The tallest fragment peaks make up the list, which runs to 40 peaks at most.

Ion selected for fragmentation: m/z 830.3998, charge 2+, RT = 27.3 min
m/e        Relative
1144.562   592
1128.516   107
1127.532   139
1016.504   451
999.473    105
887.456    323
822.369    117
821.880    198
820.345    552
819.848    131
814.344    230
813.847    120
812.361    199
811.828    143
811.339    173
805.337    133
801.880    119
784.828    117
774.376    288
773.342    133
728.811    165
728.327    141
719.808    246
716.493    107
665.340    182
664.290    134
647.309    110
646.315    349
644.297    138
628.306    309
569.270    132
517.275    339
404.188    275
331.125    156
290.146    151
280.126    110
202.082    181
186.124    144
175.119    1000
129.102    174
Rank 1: SNEK[+57.0215]QELQELNDR, probability 75%
Measured neutral mass: 1658.785 Da
Fragment annotation:
175.119 → y1
1144.562 → y9
1016.504 → y8
646.315 → y5
517.275 → y4
887.456 → y7
628.306 → y5-H2O
774.376 → y6
404.188 → y3
821.880 → prec-NH3++
665.340 → y10++
202.082 → b2
331.125 → b3
290.146 → y2
1127.532 → y9-NH3
644.297 → b5
773.342 → b6
999.473 → y8-NH3

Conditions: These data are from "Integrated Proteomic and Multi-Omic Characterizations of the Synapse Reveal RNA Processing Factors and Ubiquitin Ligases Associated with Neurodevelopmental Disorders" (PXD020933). The study covers Homo sapiens and Mus musculus. Sample conditions: strain: hiPSC-derived induced neurons; material: induced neurons; time: 3 weeks; extract: postsynaptic density fraction. Enzymatic digestion was performed using trypsin. Spectra were recorded on Q Exactive using HCD fragmentation.